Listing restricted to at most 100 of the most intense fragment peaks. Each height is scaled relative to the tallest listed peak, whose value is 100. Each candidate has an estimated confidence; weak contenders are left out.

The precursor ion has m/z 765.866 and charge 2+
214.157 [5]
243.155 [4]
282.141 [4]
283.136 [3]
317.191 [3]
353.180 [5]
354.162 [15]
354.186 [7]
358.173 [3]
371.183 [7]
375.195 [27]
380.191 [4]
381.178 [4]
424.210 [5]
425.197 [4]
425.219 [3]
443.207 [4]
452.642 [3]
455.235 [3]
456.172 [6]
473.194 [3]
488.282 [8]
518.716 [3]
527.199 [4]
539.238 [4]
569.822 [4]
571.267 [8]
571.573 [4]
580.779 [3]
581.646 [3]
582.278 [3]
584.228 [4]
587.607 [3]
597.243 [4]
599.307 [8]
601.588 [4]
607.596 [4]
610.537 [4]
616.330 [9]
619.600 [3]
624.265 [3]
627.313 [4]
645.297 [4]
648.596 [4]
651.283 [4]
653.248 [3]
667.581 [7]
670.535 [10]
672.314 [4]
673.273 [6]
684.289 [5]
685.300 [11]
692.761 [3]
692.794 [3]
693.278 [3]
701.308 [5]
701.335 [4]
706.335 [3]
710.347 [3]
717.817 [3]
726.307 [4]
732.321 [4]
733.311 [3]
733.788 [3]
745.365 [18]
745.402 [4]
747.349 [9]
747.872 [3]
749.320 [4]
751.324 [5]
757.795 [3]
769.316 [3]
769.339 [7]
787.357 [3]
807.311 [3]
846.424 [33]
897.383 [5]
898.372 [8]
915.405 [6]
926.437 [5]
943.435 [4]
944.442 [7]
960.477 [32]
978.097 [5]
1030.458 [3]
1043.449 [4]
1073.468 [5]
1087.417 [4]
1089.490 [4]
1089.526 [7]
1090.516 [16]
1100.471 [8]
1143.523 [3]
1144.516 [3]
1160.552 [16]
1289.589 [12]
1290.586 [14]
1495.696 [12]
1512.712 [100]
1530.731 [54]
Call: QLEAENTEQINNK
Chance of being right: 99%
Calculated monoisotopic mass: 1529.7322 Da; Explained intensity: 47%; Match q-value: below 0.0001; Measured neutral mass: 1529.717 Da; Stretches of unproven order: Q1-L2, N11-K13
Peak assignments: 214.157 = a(2), 353.180 = b(3)-H2O, 354.162 = b(3)-NH3, 358.173 = y(3)-NH3, 371.183 = b(3), 375.195 = y(3), 424.210 = b(4)-H2O, 425.197 = b(4)-NH3, 473.194 = int(NTEQ), 488.282 = y(4), 571.267 = b(5), 580.779 = y(10)(2+), 599.307 = y(5)-NH3, 616.330 = y(5), 645.297 = y(11)(2+), 685.300 = b(6), 745.365 = y(6), 769.339 = b(7)-NH3, 846.424 = y(7), 897.383 = b(8)-H2O, 898.372 = b(8)-NH3, 915.405 = b(8), 943.435 = y(8)-NH3, 960.477 = y(8), 1043.449 = b(9), 1089.526 = y(9), 1143.523 = y(10)-NH3, 1144.516 = y(10)-NH3 isotope, 1160.552 = y(10), 1289.589 = y(11), 1290.586 = y(11) isotope, 1530.731 = precursor

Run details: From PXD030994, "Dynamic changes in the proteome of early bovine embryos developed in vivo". The analysed material came from Bos taurus. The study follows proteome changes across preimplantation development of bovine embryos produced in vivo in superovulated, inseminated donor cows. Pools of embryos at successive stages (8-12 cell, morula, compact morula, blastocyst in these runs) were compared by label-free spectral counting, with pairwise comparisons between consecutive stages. Recorded for this sample: strain: Holstein (donor dams); material: pooled embryos; setting: developed in vivo; time: 8-12 cell stage. The peptides result from digestion with trypsin. Analysis was carried out on timsTOF Pro.